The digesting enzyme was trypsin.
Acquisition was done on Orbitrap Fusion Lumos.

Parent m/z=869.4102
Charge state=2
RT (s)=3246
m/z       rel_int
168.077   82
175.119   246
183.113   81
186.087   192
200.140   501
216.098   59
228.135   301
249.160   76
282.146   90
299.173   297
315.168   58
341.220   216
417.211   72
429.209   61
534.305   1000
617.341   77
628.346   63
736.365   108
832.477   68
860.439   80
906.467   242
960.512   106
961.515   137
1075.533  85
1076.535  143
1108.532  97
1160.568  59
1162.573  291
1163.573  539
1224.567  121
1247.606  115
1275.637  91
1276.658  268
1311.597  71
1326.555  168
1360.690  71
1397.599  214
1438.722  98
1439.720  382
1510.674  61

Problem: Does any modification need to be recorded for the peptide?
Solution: Nope.

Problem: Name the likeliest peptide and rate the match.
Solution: NLLACDSDGLSDPYVR (99%)

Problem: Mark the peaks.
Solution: y_1 (175.119); a_2 (200.140); b_2 (228.135); b_3 (341.220); y_4 (534.305); y_6 (736.365); y_8 (906.467); y_10 (1108.532); y_12 (1326.555); y_13 (1397.599); y_14 (1510.674)

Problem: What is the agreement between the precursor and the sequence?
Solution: m/z (calc) = 869.4093; error = +1.1 ppm.